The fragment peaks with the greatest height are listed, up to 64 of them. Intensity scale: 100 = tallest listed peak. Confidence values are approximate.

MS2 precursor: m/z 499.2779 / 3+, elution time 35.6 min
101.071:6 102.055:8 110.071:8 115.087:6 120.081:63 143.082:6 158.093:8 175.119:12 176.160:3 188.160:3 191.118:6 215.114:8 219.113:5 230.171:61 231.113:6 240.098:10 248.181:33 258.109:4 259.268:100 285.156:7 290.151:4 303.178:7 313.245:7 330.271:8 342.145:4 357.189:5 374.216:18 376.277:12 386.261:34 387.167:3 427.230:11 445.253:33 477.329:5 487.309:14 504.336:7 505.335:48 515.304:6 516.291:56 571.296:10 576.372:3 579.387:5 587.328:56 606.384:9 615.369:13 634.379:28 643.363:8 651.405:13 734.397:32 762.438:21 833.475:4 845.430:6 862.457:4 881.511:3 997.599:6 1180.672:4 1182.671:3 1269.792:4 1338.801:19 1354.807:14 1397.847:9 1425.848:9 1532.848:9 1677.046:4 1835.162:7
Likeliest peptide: FK(+229.16)EQFAAAAAGR
Est. probability: 99%
PTMs: a TMT 6/10/11-plex tag on K2
Molecular formula: C65[13C]4H107N18[15N]O18
Monoisotopic mass: 1494.8146 Da
Error: -1.8 ppm
Explained intensity: 59%
Bond coverage: 9 of 11
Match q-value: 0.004
Neutral mass: 1494.812 Da
Residues the ladder does not order: F1-K2, A10-G11
Matched peaks:
m/z 101.071: imm. Q
m/z 102.055: imm. E
m/z 115.087: internal AA-CO
m/z 120.081: imm. F
m/z 143.082: internal AA
m/z 158.093: y1-NH3
m/z 175.119: y1
m/z 191.118: internal FA-CO
m/z 215.114: y2-NH3
m/z 219.113: internal FA
m/z 230.171: whole tag
m/z 240.098: internal EQ-H2O
m/z 258.109: internal EQ
m/z 285.156: internal AAAA
m/z 290.151: internal FAA
m/z 303.178: y3
m/z 357.189: y4-NH3
m/z 374.216: y4
m/z 445.253: y5
m/z 487.309: internal K(+229.16)E
m/z 505.335: b2
m/z 516.291: y6
m/z 587.328: y7
m/z 606.384: a3
m/z 615.369: internal K(+229.16)EQ
m/z 634.379: b3
m/z 734.397: y8
m/z 762.438: b4
m/z 845.430: y9-NH3
m/z 862.457: y9

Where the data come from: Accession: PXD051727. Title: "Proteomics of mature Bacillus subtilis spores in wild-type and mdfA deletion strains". Sampled organism(s): Bacillus subtilis PY79. Experimental condition: strain: PY79; material: mature spores; extract: high pH reversed-phase peptide fraction; fraction: 7. Protein cleavage by trypsin. The mass spectrometer used for acquisition was Orbitrap Fusion.